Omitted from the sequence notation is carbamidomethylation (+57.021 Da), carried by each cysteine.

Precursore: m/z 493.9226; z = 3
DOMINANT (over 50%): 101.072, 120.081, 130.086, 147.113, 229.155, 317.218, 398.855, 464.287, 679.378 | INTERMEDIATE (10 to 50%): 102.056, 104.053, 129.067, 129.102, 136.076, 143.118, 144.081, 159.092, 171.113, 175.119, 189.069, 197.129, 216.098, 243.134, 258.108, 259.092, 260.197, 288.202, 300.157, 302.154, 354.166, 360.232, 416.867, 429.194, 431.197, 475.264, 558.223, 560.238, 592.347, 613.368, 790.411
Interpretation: MGLEELQSQFGLK
Posterior probability: 0.99
Elemental formula: C65H106N16O21S; Calculated mass: 1478.7439 Da; Cleavages seen: 10 of 12; Protein: Membrane metallo-endopeptidase-like 1 (MMEL1, Q495T6); Observed mass: 1478.746 Da; Order taken from the database: M1-G2, L6-Q7
Fragment ions:
101.072: immonium Q
102.056: immonium E
104.053: immonium M
120.081: immonium F
129.102: y1-H2O
130.086: y1-NH3
143.118: internal GL-CO
147.113: y1
171.113: internal GL
189.069: b2
216.098: internal QS
243.134: internal LE
259.092: internal EE
260.197: y2
300.157: internal GLE
302.154: b3
317.218: y3
431.197: b4
464.287: y4
560.238: b5
592.347: y5
679.378: y6
790.411: y7-NH3

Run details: organism=Homo sapiens. Conditions of this sample: material: ejaculated spermatozoa. Digestion of the proteins employed trypsin. The fragments were produced by HCD.